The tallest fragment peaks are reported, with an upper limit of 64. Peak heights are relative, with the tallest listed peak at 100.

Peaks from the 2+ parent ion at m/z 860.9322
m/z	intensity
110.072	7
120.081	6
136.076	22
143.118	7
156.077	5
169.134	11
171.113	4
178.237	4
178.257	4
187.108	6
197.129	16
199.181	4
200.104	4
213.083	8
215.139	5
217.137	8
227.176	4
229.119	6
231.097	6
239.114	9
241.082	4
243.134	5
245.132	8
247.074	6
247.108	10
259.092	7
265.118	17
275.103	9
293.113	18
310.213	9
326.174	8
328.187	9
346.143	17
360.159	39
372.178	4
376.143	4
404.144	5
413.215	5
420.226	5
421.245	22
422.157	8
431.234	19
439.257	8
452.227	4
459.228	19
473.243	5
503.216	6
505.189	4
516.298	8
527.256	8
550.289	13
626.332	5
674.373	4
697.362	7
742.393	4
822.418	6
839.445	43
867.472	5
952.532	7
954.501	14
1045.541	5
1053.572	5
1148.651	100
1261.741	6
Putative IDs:
  EYLDFVSGLAVNSLGH [almost certain]
Mods: none | Monoisotopic mass: 1719.8468 Da | Intensity explained: 21% | Bonds covered: 9 of 15 | Precursor neutral mass: 1719.850 Da | Termini: one end was not made by the enzyme | Residues the ladder does not order: E1-Y2, L3-F5, G8-L9, S13-G15
Fragment ions:
110.072	7	imm H
120.081	6	imm F
136.076	22	imm Y
143.118	7	unassigned
156.077	5	y1
169.134	11	unassigned
171.113	4	unassigned
178.237	4	unassigned
178.257	4	unassigned
187.108	6	unassigned
197.129	16	unassigned
199.181	4	unassigned
200.104	4	unassigned
213.083	8	unassigned
215.139	5	unassigned
217.137	8	unassigned
227.176	4	unassigned
229.119	6	unassigned
231.097	6	unassigned
239.114	9	unassigned
241.082	4	unassigned
243.134	5	unassigned
245.132	8	unassigned
247.074	6	unassigned
247.108	10	unassigned
259.092	7	unassigned
265.118	17	a2
275.103	9	b2-H2O
293.113	18	b2
310.213	9	unassigned
326.174	8	unassigned
328.187	9	unassigned
346.143	17	unassigned
360.159	39	unassigned
372.178	4	unassigned
376.143	4	unassigned
404.144	5	unassigned
413.215	5	y4
420.226	5	unassigned
421.245	22	unassigned
422.157	8	unassigned
431.234	19	unassigned
439.257	8	unassigned
452.227	4	unassigned
459.228	19	unassigned
473.243	5	unassigned
503.216	6	b4-H2O
505.189	4	unassigned
516.298	8	unassigned
527.256	8	y5
550.289	13	unassigned
626.332	5	y6
674.373	4	unassigned
697.362	7	y7
742.393	4	unassigned
822.418	6	unassigned
839.445	43	unassigned
867.472	5	y9
952.532	7	unassigned
954.501	14	y10
1045.541	5	unassigned
1053.572	5	y11
1148.651	100	unassigned
1261.741	6	unassigned

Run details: Source organism: Moorella thermoacetica ATCC 39073. The sample: strain: ATCC 39073. Protein cleavage by trypsin. MS2 spectra: HCD, acquired on Orbitrap Fusion Lumos.